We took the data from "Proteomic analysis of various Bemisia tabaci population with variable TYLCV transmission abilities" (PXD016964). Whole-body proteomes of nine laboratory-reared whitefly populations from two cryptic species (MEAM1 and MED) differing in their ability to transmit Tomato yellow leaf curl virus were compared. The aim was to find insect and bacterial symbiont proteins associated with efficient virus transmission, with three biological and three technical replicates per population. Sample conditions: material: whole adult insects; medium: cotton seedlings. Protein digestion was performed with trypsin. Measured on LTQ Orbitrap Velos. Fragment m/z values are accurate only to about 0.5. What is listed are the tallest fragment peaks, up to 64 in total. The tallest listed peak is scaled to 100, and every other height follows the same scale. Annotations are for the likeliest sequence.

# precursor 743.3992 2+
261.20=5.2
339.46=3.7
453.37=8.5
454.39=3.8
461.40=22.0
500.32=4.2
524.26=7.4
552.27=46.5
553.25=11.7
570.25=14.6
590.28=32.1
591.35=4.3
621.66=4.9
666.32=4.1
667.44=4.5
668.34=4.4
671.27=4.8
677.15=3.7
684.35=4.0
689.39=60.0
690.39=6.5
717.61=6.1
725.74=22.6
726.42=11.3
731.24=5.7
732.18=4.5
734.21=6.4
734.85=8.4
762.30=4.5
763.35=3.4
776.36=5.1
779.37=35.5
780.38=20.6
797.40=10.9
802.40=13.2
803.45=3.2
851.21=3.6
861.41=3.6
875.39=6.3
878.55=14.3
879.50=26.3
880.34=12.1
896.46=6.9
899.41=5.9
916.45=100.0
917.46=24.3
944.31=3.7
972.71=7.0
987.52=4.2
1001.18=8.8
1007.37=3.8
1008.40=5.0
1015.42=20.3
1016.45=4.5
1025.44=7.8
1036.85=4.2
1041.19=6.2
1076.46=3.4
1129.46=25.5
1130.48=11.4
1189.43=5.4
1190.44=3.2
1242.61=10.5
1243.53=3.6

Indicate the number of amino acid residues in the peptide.
13 residues.

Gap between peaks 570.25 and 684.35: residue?
With a residue mass of 114.04, asparagine (N) matches the gap of 114.10.

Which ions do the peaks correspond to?
261.20 y2, 461.40 y4, 552.27 b5-H2O, 570.25 b5, 590.28 y5, 591.35 y5+i, 666.32 b6-H2O, 671.27 y6-H2O, 684.35 b6, 689.39 y6, 690.39 y6+i, 779.37 b7-H2O, 797.40 b7, 802.40 y7, 803.45 y7+i, 878.55 b8-H2O, 896.46 b8, 899.41 y8-NH3, 916.45 y8, 917.46 y8+i, 1007.37 b9-H2O, 1008.40 b9-NH3, 1015.42 y9, 1016.45 y9+i, 1025.44 b9, 1129.46 y10, 1130.48 y10+i, 1242.61 y11, 1243.53 y11+i

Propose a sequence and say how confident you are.
ENLNVNIVESINK (99%)